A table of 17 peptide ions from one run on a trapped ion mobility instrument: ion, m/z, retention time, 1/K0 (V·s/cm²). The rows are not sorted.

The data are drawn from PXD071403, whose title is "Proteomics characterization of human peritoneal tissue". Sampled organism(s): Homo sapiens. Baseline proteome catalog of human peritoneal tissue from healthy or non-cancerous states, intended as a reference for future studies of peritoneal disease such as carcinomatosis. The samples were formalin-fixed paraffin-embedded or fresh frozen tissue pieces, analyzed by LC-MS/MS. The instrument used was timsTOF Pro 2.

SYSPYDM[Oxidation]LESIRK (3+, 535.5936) RT 20.1 min; 1/K0 = 0.788
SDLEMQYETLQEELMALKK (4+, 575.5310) RT 34.7 min; 1/K0 = 0.800
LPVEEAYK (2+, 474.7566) RT 11.5 min; 1/K0 = 0.820
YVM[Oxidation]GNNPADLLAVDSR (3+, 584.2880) RT 25.0 min; 1/K0 = 0.855
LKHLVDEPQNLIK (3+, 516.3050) RT 14.8 min; 1/K0 = 0.803
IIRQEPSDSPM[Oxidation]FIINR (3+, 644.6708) RT 17.9 min; 1/K0 = 0.824
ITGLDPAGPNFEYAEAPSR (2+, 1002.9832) RT 25.6 min; 1/K0 = 1.092
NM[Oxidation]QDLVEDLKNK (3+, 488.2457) RT 15.4 min; 1/K0 = 0.752
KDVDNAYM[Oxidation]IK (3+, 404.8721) RT 8.2 min; 1/K0 = 0.714
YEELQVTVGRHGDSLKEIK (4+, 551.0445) RT 15.6 min; 1/K0 = 0.782
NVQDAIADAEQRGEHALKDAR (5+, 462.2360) RT 26.9 min; 1/K0 = 0.733
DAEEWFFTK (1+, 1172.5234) RT 30.8 min; 1/K0 = 1.468
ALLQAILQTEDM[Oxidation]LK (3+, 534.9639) RT 35.5 min; 1/K0 = 0.789
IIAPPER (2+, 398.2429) RT 8.8 min; 1/K0 = 0.726
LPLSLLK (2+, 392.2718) RT 23.4 min; 1/K0 = 0.740
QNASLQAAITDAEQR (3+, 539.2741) RT 23.2 min; 1/K0 = 0.839
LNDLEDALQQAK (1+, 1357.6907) RT 23.4 min; 1/K0 = 1.541